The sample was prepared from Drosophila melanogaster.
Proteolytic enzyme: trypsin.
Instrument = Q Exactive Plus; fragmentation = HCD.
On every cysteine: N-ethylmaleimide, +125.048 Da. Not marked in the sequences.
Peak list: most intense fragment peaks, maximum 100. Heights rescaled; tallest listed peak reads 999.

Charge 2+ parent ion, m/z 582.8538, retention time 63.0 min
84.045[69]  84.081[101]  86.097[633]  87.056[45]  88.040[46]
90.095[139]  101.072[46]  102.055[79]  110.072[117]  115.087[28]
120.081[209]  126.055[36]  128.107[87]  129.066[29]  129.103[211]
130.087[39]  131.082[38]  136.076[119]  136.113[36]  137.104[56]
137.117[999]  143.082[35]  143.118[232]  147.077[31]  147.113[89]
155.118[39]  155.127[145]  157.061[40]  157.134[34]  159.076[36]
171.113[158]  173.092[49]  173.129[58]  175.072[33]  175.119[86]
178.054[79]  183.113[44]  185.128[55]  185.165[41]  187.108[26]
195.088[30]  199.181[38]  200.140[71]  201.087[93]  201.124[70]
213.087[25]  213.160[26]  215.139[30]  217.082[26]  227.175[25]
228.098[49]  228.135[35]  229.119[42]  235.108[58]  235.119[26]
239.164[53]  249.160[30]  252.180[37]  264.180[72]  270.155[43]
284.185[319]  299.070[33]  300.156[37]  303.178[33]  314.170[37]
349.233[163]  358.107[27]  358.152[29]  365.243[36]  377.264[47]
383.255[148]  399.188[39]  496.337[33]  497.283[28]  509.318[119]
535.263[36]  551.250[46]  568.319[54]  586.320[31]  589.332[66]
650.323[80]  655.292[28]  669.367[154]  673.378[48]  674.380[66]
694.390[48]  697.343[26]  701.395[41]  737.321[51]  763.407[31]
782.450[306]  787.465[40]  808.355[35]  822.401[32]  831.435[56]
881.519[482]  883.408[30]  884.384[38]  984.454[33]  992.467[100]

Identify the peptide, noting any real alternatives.
FK[+8.0142]VLTANLDK[+8.0142]
Conf.: firm, 99%

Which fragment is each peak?
155.127 -> y1, 270.155 -> y2, 497.283 -> y4, 568.319 -> y5, 669.367 -> y6, 881.519 -> y8, 509.318 -> y9(2+), 284.185 -> b2, 383.255 -> b3, 496.337 -> b4, 137.117 -> y1-H2O, 365.243 -> b3-H2O, 86.097 -> imm(L/I), 87.056 -> imm(N), 88.040 -> imm(D), 120.081 -> imm(F)